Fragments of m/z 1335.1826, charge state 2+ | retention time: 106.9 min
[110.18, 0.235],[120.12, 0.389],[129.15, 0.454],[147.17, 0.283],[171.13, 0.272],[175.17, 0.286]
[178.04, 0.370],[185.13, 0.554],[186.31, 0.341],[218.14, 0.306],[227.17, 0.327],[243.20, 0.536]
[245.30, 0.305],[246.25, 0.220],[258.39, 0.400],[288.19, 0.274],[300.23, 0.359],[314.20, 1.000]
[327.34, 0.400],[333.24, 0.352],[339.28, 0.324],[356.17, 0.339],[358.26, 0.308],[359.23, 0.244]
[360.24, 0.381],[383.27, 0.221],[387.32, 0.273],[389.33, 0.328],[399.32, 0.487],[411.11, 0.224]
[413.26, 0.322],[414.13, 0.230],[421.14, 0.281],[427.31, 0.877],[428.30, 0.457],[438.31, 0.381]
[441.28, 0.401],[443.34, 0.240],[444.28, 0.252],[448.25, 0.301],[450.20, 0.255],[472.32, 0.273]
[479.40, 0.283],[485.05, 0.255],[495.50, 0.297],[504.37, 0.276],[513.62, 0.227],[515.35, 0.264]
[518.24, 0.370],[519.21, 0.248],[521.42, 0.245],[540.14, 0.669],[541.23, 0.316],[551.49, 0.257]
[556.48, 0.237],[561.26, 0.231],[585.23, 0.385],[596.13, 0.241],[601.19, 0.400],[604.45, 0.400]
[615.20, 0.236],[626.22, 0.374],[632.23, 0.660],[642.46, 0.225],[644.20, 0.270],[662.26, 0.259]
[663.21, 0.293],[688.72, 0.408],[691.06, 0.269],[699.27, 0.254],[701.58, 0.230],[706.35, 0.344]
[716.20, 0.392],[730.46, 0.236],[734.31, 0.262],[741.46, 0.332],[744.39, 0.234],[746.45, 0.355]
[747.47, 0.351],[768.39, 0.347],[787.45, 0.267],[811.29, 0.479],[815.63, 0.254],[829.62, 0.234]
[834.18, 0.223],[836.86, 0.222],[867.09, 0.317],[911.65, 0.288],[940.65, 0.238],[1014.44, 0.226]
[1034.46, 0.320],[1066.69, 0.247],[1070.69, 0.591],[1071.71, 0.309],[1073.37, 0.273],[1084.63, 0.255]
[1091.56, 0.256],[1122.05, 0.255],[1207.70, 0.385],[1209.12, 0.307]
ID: AIELLGTMQGGYNIHPLIDALDDAK via the M+1 peak (toss-up); or AIELLGTMQGGYN(deam)IHPLIDALDDAK (toss-up)
Measured neutral mass: 2668.351 Da (M+1 peak)
Interpreted peaks (best match): immonium H = 110.18; y1-H2O = 129.15; y1 = 147.17; b2 = 185.13; y2 = 218.14; b3 = 314.20; y3 = 333.24; b4 = 427.31; y4 = 448.25; y5 = 561.26; y6 = 632.23; b8 = 829.62; b10 = 1014.44; y10 = 1070.69; y10 isotope = 1071.71; y11 = 1207.70

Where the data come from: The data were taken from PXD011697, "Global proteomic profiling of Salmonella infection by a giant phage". The material is from Salmonella phage SPN3US. The sample: material: cells; medium: M9CA medium with glucose. Peptides were produced with trypsin as the protease. Recorded on Orbitrap Fusion Lumos. Fragment masses are of low resolution, good to about 0.5 m/z.